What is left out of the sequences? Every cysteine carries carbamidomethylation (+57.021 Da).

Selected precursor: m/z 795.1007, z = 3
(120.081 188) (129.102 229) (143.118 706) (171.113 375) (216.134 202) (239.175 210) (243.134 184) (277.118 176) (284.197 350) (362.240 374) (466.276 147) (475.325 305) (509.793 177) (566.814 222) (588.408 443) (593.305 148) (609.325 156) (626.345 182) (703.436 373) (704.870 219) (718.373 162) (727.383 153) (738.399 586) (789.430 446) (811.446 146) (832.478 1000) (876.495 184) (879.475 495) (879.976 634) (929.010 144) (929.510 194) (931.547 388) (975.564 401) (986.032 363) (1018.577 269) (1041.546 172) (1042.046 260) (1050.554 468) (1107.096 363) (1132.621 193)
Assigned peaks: 362.240 -> y3, 475.325 -> y4, 588.408 -> y5, 703.436 -> y6, 832.478 -> y7, 931.547 -> y8, 466.276 -> y8(2+), 1018.577 -> y9, 509.793 -> y9(2+), 1132.621 -> y10, 566.814 -> y10(2+), 704.870 -> y12(2+), 879.475 -> y15(2+), 929.010 -> y16(2+), 986.032 -> y17(2+), 1050.554 -> y18(2+), 1107.096 -> y19(2+), 738.399 -> y19(3+), 171.113 -> b2, 284.197 -> b3, 626.345 -> b6, 876.495 -> b8, 975.564 -> b9, 129.102 -> y1-H2O, 1041.546 -> y18-H2O(2+), 1042.046 -> y18-NH3(2+), 609.325 -> b6-NH3, 143.118 -> a2, 789.430 -> precursor-NH3(3+), 216.134 -> internal SK, 243.134 -> internal LQ(deam), 277.118 -> internal FE, 120.081 -> imm F, 879.976 -> y15(2+) 13C, 929.510 -> y16(2+) 13C
Peptide candidates:
1. GLLQ(deam)NVHLVFENSVEDILSKK 98%
Modifications: deamidation on Q4
Molecular formula: C107H175N27O34
Precursor mass error: +0.3 ppm
Matched intensity: 93%
Cleavages seen: 15 of 20
Observed mass: 2382.280 Da
Residues whose order the peaks leave open: G1-L2, H7-L8, F10-E11, S19-K21

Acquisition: The sample comes from Homo sapiens. Proteins were digested with trypsin. The fragmentation method was HCD.